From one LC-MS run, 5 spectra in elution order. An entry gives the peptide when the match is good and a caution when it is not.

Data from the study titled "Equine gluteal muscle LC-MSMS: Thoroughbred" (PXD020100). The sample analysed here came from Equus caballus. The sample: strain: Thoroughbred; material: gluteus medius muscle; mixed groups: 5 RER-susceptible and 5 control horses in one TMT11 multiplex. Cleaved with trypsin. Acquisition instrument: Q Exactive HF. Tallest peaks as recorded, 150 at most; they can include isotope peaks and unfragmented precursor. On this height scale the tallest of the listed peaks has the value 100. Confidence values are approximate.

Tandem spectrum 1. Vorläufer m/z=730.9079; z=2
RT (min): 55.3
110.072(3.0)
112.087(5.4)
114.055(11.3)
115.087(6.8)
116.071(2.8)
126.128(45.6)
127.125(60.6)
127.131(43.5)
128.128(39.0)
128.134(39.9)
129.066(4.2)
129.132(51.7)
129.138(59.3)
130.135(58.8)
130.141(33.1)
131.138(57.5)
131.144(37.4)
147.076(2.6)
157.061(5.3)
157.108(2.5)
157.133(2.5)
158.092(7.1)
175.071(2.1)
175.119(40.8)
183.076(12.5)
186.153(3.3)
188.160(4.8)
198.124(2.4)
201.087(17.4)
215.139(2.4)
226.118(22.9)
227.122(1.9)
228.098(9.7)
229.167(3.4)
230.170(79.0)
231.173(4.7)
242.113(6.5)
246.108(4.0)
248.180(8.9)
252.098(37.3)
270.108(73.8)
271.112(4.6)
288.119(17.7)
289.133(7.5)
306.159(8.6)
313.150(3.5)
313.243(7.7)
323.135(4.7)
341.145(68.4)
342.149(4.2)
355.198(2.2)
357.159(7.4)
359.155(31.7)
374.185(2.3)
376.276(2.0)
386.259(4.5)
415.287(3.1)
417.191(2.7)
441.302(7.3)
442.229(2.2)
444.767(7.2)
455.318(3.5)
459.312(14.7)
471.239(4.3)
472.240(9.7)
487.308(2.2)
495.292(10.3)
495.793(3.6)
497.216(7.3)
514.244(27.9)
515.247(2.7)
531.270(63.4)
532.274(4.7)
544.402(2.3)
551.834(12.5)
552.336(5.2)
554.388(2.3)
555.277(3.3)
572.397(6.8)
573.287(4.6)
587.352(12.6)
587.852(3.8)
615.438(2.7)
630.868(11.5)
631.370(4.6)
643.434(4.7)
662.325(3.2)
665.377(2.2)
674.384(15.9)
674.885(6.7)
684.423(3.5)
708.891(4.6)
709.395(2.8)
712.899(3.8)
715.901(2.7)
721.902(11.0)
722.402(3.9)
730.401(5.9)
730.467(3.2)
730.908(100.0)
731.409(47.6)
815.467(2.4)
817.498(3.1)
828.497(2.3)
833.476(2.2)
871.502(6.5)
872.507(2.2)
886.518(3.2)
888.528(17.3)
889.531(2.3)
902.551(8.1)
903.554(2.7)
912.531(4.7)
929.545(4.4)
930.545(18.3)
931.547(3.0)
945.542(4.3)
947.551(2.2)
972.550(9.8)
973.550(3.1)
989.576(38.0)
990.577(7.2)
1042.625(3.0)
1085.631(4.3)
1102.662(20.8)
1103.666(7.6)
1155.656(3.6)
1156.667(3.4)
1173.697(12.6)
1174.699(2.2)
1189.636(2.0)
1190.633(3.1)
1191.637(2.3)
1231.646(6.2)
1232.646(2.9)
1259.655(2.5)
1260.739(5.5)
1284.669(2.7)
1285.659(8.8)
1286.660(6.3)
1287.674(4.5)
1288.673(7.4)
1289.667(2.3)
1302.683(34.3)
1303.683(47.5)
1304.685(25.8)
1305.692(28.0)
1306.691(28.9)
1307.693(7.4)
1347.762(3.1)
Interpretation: [+42.0106]-ASASLEQK[+229.1629]LSR
Match confidence: uncertain
Also possible: [+42.0106]-AASSLEQK[+229.1629]LSR (outside chance)
Assignments under the best match: 114.06: b1, 126.13: reporter, 127.13: reporter, 127.13: reporter, 128.13: reporter, 128.13: reporter, 129.13: reporter, 129.14: reporter, 130.14: reporter, 130.14: reporter, 131.14: reporter, 131.14: reporter, 157.11: y1-H2O, 158.09: y1-NH3, 175.12: y1, 183.08: b2-H2O, 201.09: b2, 341.15: b4-H2O, 342.15: b4-H2O isotope, 359.16: b4, 472.24: b5, 495.29: y6 2+, 495.79: y6 2+ isotope, 551.83: y7 2+, 552.34: y7 2+ isotope, 630.87: y9 2+, 631.37: y9 2+ isotope, 665.38: y10-H2O 2+, 674.38: y10 2+, 674.89: y10 2+ isotope, 721.90: prec-H2O 2+, 722.40: prec-H2O 2+ isotope, 730.91: prec 2+, 731.41: prec 2+ isotope, 972.55: y6-NH3, 973.55: y6-NH3 isotope, 989.58: y6, 990.58: y6 isotope, 1085.63: y7-NH3, 1102.66: y7, 1103.67: y7 isotope, 1260.74: y9, 1347.76: y10

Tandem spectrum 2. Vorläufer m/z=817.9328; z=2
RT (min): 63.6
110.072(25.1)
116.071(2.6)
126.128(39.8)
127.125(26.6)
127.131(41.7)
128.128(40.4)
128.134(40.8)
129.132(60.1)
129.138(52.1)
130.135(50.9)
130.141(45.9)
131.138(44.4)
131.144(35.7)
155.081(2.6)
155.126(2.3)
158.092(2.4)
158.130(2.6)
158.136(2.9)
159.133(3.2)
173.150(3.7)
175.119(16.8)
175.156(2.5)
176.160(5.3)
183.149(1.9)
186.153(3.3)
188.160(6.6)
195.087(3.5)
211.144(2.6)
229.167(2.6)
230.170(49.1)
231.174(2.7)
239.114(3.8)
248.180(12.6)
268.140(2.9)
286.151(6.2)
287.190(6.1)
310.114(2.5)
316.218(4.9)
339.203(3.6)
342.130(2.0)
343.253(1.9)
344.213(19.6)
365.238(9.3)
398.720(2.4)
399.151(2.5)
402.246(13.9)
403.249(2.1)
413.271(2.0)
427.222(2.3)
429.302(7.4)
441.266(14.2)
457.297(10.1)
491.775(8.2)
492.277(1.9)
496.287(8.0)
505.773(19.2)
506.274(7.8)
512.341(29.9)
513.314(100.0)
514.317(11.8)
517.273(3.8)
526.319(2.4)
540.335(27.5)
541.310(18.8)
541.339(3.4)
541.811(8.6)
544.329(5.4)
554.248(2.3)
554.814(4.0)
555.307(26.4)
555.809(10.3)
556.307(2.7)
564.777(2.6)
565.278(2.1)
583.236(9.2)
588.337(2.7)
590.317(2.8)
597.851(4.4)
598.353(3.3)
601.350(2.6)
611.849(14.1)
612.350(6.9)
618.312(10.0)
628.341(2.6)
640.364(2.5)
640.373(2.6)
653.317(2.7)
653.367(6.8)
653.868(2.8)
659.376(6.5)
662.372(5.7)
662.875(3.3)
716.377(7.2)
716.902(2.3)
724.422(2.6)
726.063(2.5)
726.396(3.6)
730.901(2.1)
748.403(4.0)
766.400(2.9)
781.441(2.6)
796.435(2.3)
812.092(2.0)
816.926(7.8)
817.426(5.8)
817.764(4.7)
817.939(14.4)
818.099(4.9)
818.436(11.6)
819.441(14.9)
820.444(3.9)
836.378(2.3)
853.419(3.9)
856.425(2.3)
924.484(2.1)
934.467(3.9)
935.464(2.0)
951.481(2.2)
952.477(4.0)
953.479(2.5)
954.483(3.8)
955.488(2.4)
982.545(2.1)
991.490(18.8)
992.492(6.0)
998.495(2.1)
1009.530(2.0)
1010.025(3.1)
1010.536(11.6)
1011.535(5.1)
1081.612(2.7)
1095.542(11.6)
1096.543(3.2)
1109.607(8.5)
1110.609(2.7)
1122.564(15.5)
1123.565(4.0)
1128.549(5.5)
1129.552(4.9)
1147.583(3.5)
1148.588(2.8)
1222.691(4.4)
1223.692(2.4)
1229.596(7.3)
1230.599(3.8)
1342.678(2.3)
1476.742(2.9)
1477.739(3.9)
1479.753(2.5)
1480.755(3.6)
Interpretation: [+229.1629]-GPGVPSGPEDPLQR
Match confidence: secure
Elemental formula: C68[13C]4H116N19[15N]O23
Explained intensity: 59%
Assignments: 126.13: reporter, 127.13: reporter, 127.13: reporter, 128.13: reporter, 128.13: reporter, 129.13: reporter, 129.14: reporter, 130.14: reporter, 130.14: reporter, 131.14: reporter, 131.14: reporter, 158.09: y1-NH3, 175.12: y1, 230.17: tag ion, 231.17: tag ion isotope, 286.15: y2-NH3, 287.19: b1, 339.20: int. PLQ, 342.13: int. PED, 399.15: int. GPED, 413.27: a3, 441.27: b3, 496.29: y4-NH3, 512.34: a4, 513.31: y4, 514.32: y4 isotope, 540.34: b4, 541.34: b4 isotope, 583.24: int. PSGPED, 628.34: y5, 724.42: b6, 781.44: b7, 817.94: prec 2+, 818.44: prec 2+ isotope, 998.50: y9, 1095.54: y10, 1096.54: y10 isotope, 1122.56: b10, 1123.57: b10 isotope

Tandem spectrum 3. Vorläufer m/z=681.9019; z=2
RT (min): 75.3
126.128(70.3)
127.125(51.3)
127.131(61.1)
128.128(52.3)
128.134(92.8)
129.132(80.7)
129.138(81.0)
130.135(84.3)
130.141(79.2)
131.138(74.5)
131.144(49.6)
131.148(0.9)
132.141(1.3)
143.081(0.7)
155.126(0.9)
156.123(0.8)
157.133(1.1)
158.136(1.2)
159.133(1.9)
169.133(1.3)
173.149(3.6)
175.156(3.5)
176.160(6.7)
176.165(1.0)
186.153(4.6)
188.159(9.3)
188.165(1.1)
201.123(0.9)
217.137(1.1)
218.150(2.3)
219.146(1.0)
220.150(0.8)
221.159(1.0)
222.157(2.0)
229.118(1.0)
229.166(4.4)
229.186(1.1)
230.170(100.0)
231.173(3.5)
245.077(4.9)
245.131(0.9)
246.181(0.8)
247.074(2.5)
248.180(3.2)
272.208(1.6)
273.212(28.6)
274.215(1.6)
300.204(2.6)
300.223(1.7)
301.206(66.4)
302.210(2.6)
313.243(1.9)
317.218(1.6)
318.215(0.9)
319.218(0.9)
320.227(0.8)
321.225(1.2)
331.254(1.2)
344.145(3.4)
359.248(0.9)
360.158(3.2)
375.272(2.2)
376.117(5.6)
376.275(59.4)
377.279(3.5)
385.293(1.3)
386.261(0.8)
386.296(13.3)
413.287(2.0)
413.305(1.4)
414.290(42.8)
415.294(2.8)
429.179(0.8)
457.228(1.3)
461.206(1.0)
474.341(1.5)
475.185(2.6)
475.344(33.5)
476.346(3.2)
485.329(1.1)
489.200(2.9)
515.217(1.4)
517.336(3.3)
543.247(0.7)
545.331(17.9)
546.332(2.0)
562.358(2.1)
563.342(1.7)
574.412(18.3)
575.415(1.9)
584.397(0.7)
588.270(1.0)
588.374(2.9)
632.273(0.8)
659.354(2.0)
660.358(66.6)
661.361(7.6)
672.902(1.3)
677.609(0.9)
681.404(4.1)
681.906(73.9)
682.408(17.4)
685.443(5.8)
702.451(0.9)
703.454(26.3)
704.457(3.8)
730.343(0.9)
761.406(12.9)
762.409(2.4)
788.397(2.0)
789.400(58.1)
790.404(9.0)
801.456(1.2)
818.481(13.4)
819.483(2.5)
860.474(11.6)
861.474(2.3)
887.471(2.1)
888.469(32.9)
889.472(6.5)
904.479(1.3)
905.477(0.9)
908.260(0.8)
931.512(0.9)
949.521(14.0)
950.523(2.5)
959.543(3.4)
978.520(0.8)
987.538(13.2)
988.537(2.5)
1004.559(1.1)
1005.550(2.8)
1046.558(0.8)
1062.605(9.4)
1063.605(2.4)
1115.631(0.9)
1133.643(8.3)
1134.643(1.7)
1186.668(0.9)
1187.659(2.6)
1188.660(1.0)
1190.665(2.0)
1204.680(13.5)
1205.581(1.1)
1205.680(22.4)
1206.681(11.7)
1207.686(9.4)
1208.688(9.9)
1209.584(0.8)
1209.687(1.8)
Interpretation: [+229.1629]-ALMDEVVK[+229.1629]
Match confidence: secure
Elemental formula: C55[13C]8H109N11[15N]2O17S
Explained intensity: 89%
Assignments: 126.13: reporter, 127.13: reporter, 127.13: reporter, 128.13: reporter, 128.13: reporter, 129.13: reporter, 129.14: reporter, 130.14: reporter, 130.14: reporter, 131.14: reporter, 131.14: reporter, 131.15: reporter, 132.14: reporter isotope, 201.12: int. EV-CO, 217.14: int. LM-CO, 229.12: int. EV, 230.17: tag ion, 231.17: tag ion isotope, 245.08: int. DE, 245.13: int. LM, 247.07: int. MD, 273.21: a1, 274.22: a1 isotope, 301.21: b1, 302.21: b1 isotope, 344.15: int. DEV, 359.25: y1-NH3, 360.16: int. LMD, 376.12: int. MDE, 376.28: y1, 377.28: y1 isotope, 386.30: a2, 414.29: b2, 415.29: b2 isotope, 475.19: int. MDEV, 475.34: y2, 476.35: y2 isotope, 489.20: int. LMDE, 517.34: a3, 545.33: b3, 546.33: b3 isotope, 574.41: y3, 575.42: y3 isotope, 660.36: b4, 661.36: b4 isotope, 672.90: prec-H2O 2+, 681.91: prec 2+, 682.41: prec 2+ isotope, 685.44: y4-H2O, 703.45: y4, 704.46: y4 isotope, 761.41: a5, 762.41: a5 isotope, 789.40: b5, 790.40: b5 isotope, 801.46: y5-NH3, 818.48: y5, 819.48: y5 isotope, 860.47: a6, 861.47: a6 isotope, 888.47: b6, 889.47: b6 isotope, 931.51: y6-H2O, 949.52: y6, 950.52: y6 isotope, 959.54: a7, 987.54: b7, 988.54: b7 isotope, 1062.61: y7, 1063.61: y7 isotope

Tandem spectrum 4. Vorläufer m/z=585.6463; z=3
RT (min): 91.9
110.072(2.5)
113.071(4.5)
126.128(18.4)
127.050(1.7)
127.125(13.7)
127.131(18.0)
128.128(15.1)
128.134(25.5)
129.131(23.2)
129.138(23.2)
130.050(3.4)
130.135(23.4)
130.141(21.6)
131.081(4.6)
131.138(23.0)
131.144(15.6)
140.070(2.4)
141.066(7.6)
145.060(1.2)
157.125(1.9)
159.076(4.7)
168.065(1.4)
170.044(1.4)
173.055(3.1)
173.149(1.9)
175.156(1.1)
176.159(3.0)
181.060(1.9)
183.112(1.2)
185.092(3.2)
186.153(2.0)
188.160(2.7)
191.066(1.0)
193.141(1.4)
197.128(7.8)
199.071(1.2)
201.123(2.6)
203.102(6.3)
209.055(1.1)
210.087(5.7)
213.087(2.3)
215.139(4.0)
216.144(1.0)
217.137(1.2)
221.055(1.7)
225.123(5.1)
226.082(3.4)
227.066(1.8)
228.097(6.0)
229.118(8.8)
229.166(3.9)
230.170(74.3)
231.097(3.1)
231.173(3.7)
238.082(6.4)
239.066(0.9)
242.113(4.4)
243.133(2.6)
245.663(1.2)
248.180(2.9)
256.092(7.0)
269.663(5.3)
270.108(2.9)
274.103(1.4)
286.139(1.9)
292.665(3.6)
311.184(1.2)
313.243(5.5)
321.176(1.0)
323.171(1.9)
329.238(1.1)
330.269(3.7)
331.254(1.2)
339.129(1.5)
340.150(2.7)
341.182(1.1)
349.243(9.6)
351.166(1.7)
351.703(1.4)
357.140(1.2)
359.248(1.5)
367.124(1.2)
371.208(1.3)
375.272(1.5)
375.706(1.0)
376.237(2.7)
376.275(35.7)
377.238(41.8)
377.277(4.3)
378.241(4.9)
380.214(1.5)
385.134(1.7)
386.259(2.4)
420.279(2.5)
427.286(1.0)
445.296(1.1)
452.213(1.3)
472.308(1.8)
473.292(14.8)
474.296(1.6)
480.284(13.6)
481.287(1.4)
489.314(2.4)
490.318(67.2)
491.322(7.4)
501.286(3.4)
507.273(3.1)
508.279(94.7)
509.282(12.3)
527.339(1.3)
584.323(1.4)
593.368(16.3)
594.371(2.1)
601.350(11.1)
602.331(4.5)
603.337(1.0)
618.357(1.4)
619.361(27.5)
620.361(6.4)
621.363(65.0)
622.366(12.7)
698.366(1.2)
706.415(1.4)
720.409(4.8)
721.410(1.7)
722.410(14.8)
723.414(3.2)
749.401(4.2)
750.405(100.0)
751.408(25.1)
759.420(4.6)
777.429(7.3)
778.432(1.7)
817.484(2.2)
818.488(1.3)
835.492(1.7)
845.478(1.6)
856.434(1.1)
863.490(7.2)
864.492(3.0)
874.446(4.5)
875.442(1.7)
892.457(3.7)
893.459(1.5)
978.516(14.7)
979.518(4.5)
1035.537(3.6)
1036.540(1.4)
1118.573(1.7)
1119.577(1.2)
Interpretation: [+229.1629]-FMIELDGTENK[+229.1629]
Match confidence: secure
Elemental formula: C72[13C]8H129N15[15N]2O24S
Explained intensity: 86%
Assignments: 126.13: reporter, 127.13: reporter, 127.13: reporter, 128.13: reporter, 128.13: reporter, 129.13: reporter, 129.14: reporter, 130.14: reporter, 130.14: reporter, 131.08: int. GT-CO, 131.14: reporter, 131.14: reporter, 141.07: int. GT-H2O, 145.06: int. DG-CO, 159.08: int. GT, 173.06: int. DG, 201.12: int. LD-CO, 203.10: int. TE-CO, 213.09: int. TE-H2O, 215.14: int. IE-CO, 216.14: int. IE-CO isotope, 225.12: int. IE-H2O, 229.12: int. LD, 230.17: tag ion, 231.10: int. TE, 231.17: tag ion isotope, 243.13: int. IE, 245.66: y2 2+, 256.09: int. DGT-H2O, 274.10: int. DGT, 286.14: int. LDG, 349.24: a1, 351.70: y4-H2O 2+, 359.25: y1-NH3, 376.28: y1, 377.24: b1, 377.28: y1 isotope, 378.24: b1 isotope, 380.21: y5-H2O 2+, 472.31: y2-H2O, 473.29: y2-NH3, 474.30: y2-NH3 isotope, 480.28: a2, 481.29: a2 isotope, 490.32: y2, 491.32: y2 isotope, 508.28: b2, 509.28: b2 isotope, 593.37: a3, 594.37: a3 isotope, 601.35: y3-H2O, 602.33: y3-NH3, 603.34: y3-NH3 isotope, 619.36: y3, 620.36: y3 isotope, 621.36: b3, 622.37: b3 isotope, 720.41: y4, 721.41: y4 isotope, 722.41: a4, 723.41: a4 isotope, 750.41: b4, 751.41: b4 isotope, 759.42: y5-H2O, 777.43: y5, 778.43: y5 isotope, 835.49: a5, 845.48: b5-H2O, 863.49: b5, 864.49: b5 isotope, 874.45: y6-H2O, 875.44: y6-H2O isotope, 892.46: y6, 893.46: y6 isotope, 978.52: b6, 979.52: b6 isotope, 1035.54: b7, 1036.54: b7 isotope, 1118.57: b8-H2O, 1119.58: b8-H2O isotope

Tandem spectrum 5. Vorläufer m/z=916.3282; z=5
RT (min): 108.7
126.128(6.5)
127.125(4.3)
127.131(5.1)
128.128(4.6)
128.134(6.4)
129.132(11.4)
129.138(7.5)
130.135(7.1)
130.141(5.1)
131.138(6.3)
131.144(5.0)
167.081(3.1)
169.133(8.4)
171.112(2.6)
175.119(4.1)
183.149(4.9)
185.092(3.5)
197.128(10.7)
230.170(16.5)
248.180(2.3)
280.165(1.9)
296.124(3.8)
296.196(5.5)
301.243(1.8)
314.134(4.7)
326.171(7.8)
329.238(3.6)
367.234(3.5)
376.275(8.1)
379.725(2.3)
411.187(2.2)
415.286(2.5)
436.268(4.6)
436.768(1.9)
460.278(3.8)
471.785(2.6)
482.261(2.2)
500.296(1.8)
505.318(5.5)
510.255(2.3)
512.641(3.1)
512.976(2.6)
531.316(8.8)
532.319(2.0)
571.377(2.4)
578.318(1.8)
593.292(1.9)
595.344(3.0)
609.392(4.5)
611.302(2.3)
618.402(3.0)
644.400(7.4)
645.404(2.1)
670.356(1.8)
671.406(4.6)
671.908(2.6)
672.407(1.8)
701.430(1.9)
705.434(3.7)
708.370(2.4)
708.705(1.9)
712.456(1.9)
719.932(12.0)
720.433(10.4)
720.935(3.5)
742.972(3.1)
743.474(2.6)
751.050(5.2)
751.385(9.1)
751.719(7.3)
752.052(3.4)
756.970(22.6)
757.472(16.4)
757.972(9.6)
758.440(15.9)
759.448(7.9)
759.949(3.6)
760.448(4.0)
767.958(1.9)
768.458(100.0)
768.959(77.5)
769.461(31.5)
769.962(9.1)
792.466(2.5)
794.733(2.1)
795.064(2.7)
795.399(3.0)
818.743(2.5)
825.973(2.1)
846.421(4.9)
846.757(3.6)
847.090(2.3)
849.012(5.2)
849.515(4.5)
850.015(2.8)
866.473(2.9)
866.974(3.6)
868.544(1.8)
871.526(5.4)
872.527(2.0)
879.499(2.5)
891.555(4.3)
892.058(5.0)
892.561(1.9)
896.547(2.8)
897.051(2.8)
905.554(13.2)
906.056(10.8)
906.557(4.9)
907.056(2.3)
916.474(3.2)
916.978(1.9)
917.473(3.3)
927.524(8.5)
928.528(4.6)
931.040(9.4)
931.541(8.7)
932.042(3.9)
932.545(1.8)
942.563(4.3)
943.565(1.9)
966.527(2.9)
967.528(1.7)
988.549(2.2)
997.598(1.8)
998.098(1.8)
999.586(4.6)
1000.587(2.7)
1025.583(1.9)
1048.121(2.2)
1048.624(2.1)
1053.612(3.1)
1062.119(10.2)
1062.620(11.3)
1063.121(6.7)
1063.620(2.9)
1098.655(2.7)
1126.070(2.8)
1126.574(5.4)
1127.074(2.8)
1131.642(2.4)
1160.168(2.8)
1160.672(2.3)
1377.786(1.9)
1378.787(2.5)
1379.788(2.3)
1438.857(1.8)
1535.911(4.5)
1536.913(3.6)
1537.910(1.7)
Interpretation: [+229.1629]-VMAINLAGVGK[+229.1629]PSLPSEPVVALDPIDPPGK[+229.1629]PEVINVTR
Match confidence: secure
Elemental formula: C199[13C]12H353N48[15N]3O58S
Explained intensity: 80%
Assignments: 126.13: reporter, 127.13: reporter, 127.13: reporter, 128.13: reporter, 128.13: reporter, 129.13: reporter, 129.14: reporter, 130.14: reporter, 130.14: reporter, 131.14: reporter, 131.14: reporter, 167.08: int. PS-H2O, 169.13: int. PV-CO, 171.11: int. VA, 175.12: y1, 185.09: int. PS, 197.13: int. PV, 230.17: tag ion, 296.12: int. PSE-H2O, 296.20: int. PVV, 301.24: a1, 314.13: int. PSE, 326.17: int. EPV, 329.24: b1, 367.23: int. PVVA, 411.19: int. PSEP, 415.29: int. GK[+229.1629], 460.28: b2, 482.26: int. PSLPS, 510.26: int. PSEPV, 512.64: y12 3+, 512.98: y12 3+ isotope, 531.32: b3, 532.32: b3 isotope, 571.38: int. GVGK[+229.1629], 595.34: int. PVVALD, 609.39: int. PPGK[+229.1629], 611.30: int. PSLPSE, 644.40: b4, 645.40: b4 isotope, 671.41: y10 2+, 671.91: y10 2+ isotope, 672.41: y10 2+ 2nd isotope, 701.43: y6, 719.93: y11 2+, 720.43: y11 2+ isotope, 720.94: y11 2+ 2nd isotope, 756.97: b11 2+, 757.47: b11 2+ isotope, 757.97: b11 2+ 2nd isotope, 758.44: b5, 759.45: b5 isotope, 760.45: b5 2nd isotope, 768.46: y12 2+, 768.96: y12 2+ isotope, 769.46: y12 2+ 2nd isotope, 769.96: y12 2+ 3rd isotope, 825.97: y13 2+, 849.01: b13 2+, 849.52: b13 2+ isotope, 850.02: b13 2+ 2nd isotope, 871.53: b6, 872.53: b6 isotope, 896.55: b14-H2O 2+, 897.05: b14-H2O 2+ isotope, 905.55: b14 2+, 906.06: b14 2+ isotope, 906.56: b14 2+ 2nd isotope, 907.06: b14 2+ 3rd isotope, 927.52: y8, 928.53: y8 isotope, 931.04: y15 2+, 931.54: y15 2+ isotope, 932.04: y15 2+ 2nd isotope, 932.55: y15 2+ 3rd isotope, 942.56: b7, 943.57: b7 isotope, 988.55: y16 2+, 997.60: b16 2+, 998.10: b16 2+ isotope, 999.59: b8, 1000.59: b8 isotope, 1053.61: b17-NH3 2+, 1062.12: b17 2+, 1062.62: b17 2+ isotope, 1063.12: b17 2+ 2nd isotope, 1063.62: b17 2+ 3rd isotope, 1098.66: b9, 1160.17: b19 2+, 1160.67: b19 2+ isotope, 1438.86: y11, 1535.91: y12, 1536.91: y12 isotope, 1537.91: y12 2nd isotope